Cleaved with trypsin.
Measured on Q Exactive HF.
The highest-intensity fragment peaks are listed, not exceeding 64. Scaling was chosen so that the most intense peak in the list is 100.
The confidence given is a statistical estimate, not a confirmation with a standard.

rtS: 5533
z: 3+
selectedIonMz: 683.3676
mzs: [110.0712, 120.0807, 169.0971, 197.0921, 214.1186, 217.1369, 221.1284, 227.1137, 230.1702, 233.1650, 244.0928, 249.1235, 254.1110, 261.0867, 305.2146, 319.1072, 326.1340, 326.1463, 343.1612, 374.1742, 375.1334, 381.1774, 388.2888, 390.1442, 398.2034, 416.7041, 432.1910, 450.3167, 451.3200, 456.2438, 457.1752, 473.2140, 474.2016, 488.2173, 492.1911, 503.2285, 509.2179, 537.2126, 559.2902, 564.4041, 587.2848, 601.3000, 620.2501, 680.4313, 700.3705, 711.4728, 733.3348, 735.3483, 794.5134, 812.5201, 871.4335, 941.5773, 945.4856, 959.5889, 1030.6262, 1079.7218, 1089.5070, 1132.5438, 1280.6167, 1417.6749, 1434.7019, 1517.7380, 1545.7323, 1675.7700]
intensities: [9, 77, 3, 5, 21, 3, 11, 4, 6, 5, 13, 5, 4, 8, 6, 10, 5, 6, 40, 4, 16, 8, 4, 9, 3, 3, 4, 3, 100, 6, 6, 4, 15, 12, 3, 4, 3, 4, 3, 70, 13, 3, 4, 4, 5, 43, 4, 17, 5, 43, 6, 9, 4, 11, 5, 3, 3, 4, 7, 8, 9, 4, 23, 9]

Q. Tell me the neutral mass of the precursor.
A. Multiplying (m/z − 1.00728) by 3 gives a neutral mass of 2047.081 Da.

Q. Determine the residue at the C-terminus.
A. Lysine, symbol K.

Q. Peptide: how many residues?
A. The peptide has 16 residues.

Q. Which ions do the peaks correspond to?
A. 451.3200 y1 +K(tmtpro); 564.4041 y2 +L; 711.4728 y3 +F; 812.5201 y4 +T; 959.5889 y5 +F; 1030.6262 y6 +A; 214.1186 b2 +VN; 343.1612 b3 +E; 474.2016 b4 +M; 587.2848 b5 +I; 700.3705 b6 +I; 871.4335 b9 +GGG; 1089.5070 b11 +M(ox)A; 794.5134 y4-H2O; 941.5773 y5-H2O; 197.0921 b2-NH3; 326.1340 b3-NH3; 457.1752 b4-NH3; 559.2902 a5; 221.1284 internal FT-CO; 244.0928 internal NE; 249.1235 internal FT; 319.1072 internal GGGM(ox); 374.1742 internal EMI; 375.1334 internal NEM; 488.2173 internal NEMI; 120.0807 immonium F; 305.2146 intact tag

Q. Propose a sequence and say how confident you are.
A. VNEMIIGGGM(ox)AFTFLK(tmtpro)
Probability: 0.99
Runners-up: none

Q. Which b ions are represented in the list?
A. b2, b3, b4, b5, b6, b9 and b11.

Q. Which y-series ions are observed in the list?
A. y1, y2, y3, y4, y5 and y6.

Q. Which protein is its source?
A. Phosphoglycerate kinase 1 (Pgk1, P16617), residues 231 to 246.

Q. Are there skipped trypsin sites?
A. Count: 0.